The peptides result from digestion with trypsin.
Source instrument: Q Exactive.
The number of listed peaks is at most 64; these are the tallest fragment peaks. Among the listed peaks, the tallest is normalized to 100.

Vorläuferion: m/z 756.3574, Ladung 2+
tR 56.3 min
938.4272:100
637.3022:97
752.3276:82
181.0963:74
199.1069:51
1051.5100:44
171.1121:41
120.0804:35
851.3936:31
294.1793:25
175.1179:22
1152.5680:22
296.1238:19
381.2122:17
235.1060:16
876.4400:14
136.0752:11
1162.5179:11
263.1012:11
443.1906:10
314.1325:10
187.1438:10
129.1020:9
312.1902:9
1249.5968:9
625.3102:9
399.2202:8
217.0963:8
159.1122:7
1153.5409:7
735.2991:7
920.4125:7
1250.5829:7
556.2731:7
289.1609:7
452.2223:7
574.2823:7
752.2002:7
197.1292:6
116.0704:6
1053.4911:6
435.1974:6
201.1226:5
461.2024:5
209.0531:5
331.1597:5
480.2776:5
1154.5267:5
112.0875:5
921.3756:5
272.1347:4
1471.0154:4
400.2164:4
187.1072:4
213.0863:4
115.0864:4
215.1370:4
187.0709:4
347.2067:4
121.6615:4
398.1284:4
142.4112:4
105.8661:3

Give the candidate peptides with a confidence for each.
FDPTLSVN(+0.98)GQYNR
Chance of being right: 99%

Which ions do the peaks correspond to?
- 175.1179: y1
- 289.1609: y2
- 452.2223: y3
- 637.3022: y5
- 752.3276: y6
- 851.3936: y7
- 938.4272: y8
- 1051.5100: y9
- 1152.5680: y10
- 1249.5968: y11
- 625.3102: y11++
- 263.1012: b2
- 461.2024: b4
- 574.2823: b5
- 272.1347: y2-NH3
- 435.1974: y3-NH3
- 735.2991: y6-NH3
- 920.4125: y8-H2O
- 443.1906: b4-H2O
- 556.2731: b5-H2O
- 235.1060: a2
- 159.1122: int. SV-CO
- 171.1121: int. PT-CO
- 181.0963: int. PT-H2O
- 187.1072: int. SV
- 187.1438: int. TL-CO
- 197.1292: int. TL-H2O
- 199.1069: int. PT
- 201.1226: int. LS
- 213.0863: int. DP
- 215.1370: int. TL
- 294.1793: int. PTL-H2O
- 296.1238: int. DPT-H2O
- 312.1902: int. PTL
- 314.1325: int. DPT
- 399.2202: int. PTLS
- 112.0875: imm(R-NH3)
- 120.0804: imm(F)
- 136.0752: imm(Y)

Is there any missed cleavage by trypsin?
No, none.

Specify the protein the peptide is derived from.
Putative Outer membrane efflux protein (NITMOv2_3577, A0A0K2GGL0), residues 82 to 94.